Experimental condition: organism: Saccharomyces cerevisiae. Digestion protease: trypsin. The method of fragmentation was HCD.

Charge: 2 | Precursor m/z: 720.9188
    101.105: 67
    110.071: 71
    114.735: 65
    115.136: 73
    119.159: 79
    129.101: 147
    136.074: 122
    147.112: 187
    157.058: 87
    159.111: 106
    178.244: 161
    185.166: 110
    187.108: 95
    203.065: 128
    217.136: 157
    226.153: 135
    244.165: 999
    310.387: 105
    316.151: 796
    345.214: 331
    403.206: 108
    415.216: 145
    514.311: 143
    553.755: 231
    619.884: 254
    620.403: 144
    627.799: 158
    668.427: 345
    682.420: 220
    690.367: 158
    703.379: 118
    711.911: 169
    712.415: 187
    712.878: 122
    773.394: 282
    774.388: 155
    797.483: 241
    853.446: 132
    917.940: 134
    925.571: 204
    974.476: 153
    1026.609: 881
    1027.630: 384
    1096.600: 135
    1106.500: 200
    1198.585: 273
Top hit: SDLVTKEPLITPK
Assignment confidence: near certain
PTMs: none
Formula: C65H113N15O21
Bonds covered: 9 of 12
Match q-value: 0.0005
Observed mass: 1439.823 Da
Order taken from the database: S1-D2, P8-I10
Peaks accounted for:
    101.105: 67 [imm. K]
    110.071: 71 [?]
    114.735: 65 [?]
    115.136: 73 [?]
    119.159: 79 [?]
    129.101: 147 [y1-H2O]
    136.074: 122 [?]
    147.112: 187 [y1]
    157.058: 87 [?]
    159.111: 106 [?]
    178.244: 161 [?]
    185.166: 110 [?]
    187.108: 95 [?]
    203.065: 128 [b2]
    217.136: 157 [?]
    226.153: 135 [y2-H2O]
    244.165: 999 [y2]
    310.387: 105 [?]
    316.151: 796 [b3]
    345.214: 331 [y3]
    403.206: 108 [?]
    415.216: 145 [b4]
    514.311: 143 [?]
    553.755: 231 [?]
    619.884: 254 [y11(2+)]
    620.403: 144 [?]
    627.799: 158 [?]
    668.427: 345 [y6]
    682.420: 220 [?]
    690.367: 158 [?]
    703.379: 118 [?]
    711.911: 169 [precursor-H2O(2+)]
    712.415: 187 [precursor-NH3(2+)]
    712.878: 122 [?]
    773.394: 282 [b7]
    774.388: 155 [?]
    797.483: 241 [y7]
    853.446: 132 [b8-NH3]
    917.940: 134 [?]
    925.571: 204 [y8]
    974.476: 153 [?]
    1026.609: 881 [y9]
    1027.630: 384 [?]
    1096.600: 135 [b10]
    1106.500: 200 [?]
    1198.585: 273 [?]